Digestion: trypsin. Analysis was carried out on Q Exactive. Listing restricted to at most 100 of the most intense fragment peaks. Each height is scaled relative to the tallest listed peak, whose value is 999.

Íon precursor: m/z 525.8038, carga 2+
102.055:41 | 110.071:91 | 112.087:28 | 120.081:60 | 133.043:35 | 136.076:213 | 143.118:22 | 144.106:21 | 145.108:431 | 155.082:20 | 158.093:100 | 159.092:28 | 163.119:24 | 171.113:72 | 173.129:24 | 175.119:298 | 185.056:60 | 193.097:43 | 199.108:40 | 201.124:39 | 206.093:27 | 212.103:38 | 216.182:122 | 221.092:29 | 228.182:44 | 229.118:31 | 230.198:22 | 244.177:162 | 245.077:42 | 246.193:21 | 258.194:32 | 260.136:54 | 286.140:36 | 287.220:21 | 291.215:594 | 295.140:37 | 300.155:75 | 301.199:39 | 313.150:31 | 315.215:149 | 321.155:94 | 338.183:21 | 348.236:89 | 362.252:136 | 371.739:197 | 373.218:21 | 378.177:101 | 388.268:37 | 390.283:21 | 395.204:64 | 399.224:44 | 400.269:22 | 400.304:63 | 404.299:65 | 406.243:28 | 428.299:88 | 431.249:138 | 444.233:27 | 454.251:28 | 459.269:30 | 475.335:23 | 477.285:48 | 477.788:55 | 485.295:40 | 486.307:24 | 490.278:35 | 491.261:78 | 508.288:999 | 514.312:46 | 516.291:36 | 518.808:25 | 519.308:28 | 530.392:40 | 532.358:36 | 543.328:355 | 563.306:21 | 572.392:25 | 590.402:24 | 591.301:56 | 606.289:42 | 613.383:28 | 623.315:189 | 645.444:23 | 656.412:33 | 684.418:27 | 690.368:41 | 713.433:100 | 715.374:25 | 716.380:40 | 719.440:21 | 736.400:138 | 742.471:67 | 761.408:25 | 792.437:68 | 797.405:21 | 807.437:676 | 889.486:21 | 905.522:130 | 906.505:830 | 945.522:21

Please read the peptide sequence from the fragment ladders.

The precursor is at m/z 525.8038, its charge is 2+, and its neutral mass is 1049.593 Da.

Stepping through the y ions from the C-terminus, beginning from water plus a proton (19.018):
y1 175.119: +156.101 = R
y2 338.183: +163.064 = Y
y3 395.204: +57.021 = G
y4 508.288: +113.084 = L/I
y5 623.315: +115.027 = D
y6 736.400: +113.085 = L/I
y7 807.437: +71.037 = A
Delta (MH+ - last y): 243.16 = V with the terminal +144.10

The b series goes from the N-terminus, and its starting value is a proton (1.007):
b1 244.177: +243.170 = V with the terminal +144.10
b2 315.215: +71.038 = A
b3 428.299: +113.084 = L/I
b4 543.328: +115.029 = D
b5 656.412: +113.084 = L/I
b6 713.433: +57.021 = G
Remainder from the last b ion to MH+ minus water: 319.16 = a mass that would fit R + Y

With a calculated mass of 1049.599 Da, (itraq4)-VAIDLGYR is the matched peptide. Telling L from I takes more than these masses.

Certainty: 0.99
Assignments:
  112.087 imm R-NH3
  136.076 imm Y
  143.118 int LG-CO
  145.108 cleaved tag
  158.093 y1-NH3
  171.113 int LG
  175.119 y1
  193.097 int GY-CO
  201.124 int ID-CO
  216.182 a1
  221.092 int GY
  229.118 int ID
  244.177 b1
  286.140 int DLG
  287.220 a2
  300.155 int AID
  315.215 b2
  321.155 y2-NH3
  338.183 y2
  378.177 y3-NH3
  395.204 y3
  399.224 int IDLG
  400.304 a3
  428.299 b3
  490.278 y4-H2O
  491.261 y4-NH3
  508.288 y4
  543.328 b4
  606.289 y5-NH3
  623.315 y5
  656.412 b5
  713.433 b6
  736.400 y6
  807.437 y7